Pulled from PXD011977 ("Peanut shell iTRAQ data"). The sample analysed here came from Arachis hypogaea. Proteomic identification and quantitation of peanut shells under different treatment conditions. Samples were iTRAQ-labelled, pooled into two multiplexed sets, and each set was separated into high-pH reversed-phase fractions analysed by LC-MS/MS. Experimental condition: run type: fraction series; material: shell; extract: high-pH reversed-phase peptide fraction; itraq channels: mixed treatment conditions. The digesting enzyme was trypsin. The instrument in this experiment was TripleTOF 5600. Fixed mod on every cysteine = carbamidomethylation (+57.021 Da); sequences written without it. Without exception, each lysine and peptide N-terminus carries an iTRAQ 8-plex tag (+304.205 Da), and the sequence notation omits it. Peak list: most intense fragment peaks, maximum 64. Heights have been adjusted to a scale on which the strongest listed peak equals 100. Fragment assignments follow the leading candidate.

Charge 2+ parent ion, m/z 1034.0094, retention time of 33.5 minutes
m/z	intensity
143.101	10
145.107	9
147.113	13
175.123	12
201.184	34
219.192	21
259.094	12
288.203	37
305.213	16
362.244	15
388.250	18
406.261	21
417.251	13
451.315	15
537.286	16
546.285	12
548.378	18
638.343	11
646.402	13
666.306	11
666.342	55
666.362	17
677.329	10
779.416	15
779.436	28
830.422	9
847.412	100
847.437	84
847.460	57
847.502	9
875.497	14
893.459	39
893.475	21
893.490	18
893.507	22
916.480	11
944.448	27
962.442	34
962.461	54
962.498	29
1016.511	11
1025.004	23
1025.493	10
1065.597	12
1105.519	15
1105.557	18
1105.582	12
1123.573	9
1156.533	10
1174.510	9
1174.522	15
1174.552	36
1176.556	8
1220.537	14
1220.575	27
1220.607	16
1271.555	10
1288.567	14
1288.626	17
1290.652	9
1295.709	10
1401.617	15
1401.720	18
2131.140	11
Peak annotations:
288.203 → y(2)
305.213 → intact tag
406.261 → b(1)
417.251 → y(3)
546.285 → y(4)
638.343 → a(3)
666.342 → b(3)
677.329 → y(5)
779.436 → b(4)
830.422 → y(7)-NH3
847.437 → y(7)
893.475 → b(5)
944.448 → y(8)-H2O
962.461 → y(8)
1025.004 → precursor-H2O++
1025.493 → precursor-NH3++
1105.557 → b(7)
1156.533 → y(10)-H2O
1174.552 → y(10)
1220.575 → b(8)
1271.555 → y(11)-NH3
1288.567 → y(11)
Potential peptides:
1. TMEINPDN(+0.98)GIMEELR (99%)
Chemical formula: C79[13C]7H143N22[15N]O31S2
Monoisotopic mass: 2065.9967 Da
Error: +3.7 ppm
Explained intensity: 41%
Measured neutral mass: 2066.004 Da
Order not fixed by the main ion series: M2-E3, P6-D7, G9-I10, L14-R15